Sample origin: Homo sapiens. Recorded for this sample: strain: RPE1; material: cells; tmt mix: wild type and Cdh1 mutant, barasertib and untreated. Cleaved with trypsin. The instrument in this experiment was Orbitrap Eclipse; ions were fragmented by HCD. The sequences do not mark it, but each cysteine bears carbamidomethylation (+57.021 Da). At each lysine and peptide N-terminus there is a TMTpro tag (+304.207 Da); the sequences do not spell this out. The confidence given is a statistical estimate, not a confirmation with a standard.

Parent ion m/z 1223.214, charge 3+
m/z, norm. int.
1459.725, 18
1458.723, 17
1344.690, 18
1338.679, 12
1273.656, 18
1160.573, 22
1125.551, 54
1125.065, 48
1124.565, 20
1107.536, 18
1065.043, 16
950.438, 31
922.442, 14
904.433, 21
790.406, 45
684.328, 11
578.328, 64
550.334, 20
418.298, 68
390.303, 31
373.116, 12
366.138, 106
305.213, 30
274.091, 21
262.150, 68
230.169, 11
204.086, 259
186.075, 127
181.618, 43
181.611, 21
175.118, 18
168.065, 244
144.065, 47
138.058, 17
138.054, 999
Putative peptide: none found
Neutral mass: 3666.620 Da